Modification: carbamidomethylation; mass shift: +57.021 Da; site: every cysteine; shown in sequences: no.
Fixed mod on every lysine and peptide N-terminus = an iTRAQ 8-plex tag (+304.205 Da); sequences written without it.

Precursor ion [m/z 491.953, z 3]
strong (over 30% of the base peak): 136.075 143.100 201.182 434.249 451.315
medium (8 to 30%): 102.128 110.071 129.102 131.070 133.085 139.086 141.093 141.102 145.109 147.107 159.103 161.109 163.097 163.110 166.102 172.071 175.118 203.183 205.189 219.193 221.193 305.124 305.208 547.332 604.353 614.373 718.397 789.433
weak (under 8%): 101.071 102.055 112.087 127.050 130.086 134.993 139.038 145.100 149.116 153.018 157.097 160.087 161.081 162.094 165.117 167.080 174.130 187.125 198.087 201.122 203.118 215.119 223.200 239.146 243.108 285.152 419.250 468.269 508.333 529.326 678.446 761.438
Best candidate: ELGNAAYK
Posterior probability: 0.99
Modified residues: only the fixed ones
Elemental formula: C52[13C]14H108N16[15N]2O19
Intensity explained: 35%
Cleavages seen: 7 of 7
Protein match: Stress-induced-phosphoprotein 1 (Stip1, Q9VPN5)
Species: Drosophila melanogaster
Measured neutral mass: 1472.837 Da
Order not shown by the fragments: none
Fragment matches:
ion	m/z
imm Y	136.075
y1	451.315
b1	434.249
b4	718.397
y2	614.373
intact tag	305.208
b3	604.353
b5	789.433
b2	547.332
LGN internal	285.152
a5	761.438
b2-H2O	529.326
imm E	102.055

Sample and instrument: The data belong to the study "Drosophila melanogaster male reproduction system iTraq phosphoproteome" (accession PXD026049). Sample: Drosophila melanogaster. The sample: material: male reproductive system (testis, accessory gland, ejaculatory duct, ejaculatory bulb); extract: TiO2 phosphopeptide enrichment; mixed conditions: Wolbachia wMel-infected and uninfected males, 3 replicates each. Proteolytic enzyme: trypsin. Note that the data were acquired on Q Exactive HF with HCD fragmentation.